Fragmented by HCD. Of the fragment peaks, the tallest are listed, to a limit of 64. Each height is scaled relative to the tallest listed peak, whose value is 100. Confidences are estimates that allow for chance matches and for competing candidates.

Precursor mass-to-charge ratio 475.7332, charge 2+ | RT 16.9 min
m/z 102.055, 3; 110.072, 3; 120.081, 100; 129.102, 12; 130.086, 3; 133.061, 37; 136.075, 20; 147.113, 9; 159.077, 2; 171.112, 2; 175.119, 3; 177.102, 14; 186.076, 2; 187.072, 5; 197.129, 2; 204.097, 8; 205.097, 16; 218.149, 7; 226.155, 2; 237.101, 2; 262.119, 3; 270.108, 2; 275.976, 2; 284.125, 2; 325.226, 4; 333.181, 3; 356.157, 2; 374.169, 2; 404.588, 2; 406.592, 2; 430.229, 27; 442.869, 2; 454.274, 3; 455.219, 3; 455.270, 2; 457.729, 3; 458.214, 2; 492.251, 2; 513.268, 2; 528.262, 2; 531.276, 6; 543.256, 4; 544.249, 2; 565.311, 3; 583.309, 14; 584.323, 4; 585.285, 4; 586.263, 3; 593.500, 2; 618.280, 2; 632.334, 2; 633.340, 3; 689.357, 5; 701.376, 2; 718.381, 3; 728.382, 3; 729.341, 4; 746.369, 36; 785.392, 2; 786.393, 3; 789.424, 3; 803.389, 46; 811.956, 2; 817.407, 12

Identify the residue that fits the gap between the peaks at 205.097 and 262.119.
They sit 57.022 apart, and that matches glycine (G) (residue mass 57.021).

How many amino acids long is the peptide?
Peptide length = 10 residues.

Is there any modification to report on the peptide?
No reportable modification.

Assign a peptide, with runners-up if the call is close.
FGGGTTPDAK 99%

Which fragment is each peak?
120.08 [F immonium]; 129.10 [y1-H2O]; 130.09 [y1-NH3]; 147.11 [y1]; 159.08 [internal-GT]; 177.10 [a2]; 187.07 [internal-DA]; 205.10 [b2]; 218.15 [y2]; 262.12 [b3]; 284.13 [internal-PDA]; 333.18 [y3]; 430.23 [y4]; 513.27 [y5-H2O]; 531.28 [y5]; 618.28 [b7]; 632.33 [y6]; 689.36 [y7]; 729.34 [y8-NH3]; 746.37 [y8]; 803.39 [y9]

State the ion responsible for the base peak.
The signal at m/z 120.081 is annotated F immonium: the immonium ion of phenylalanine.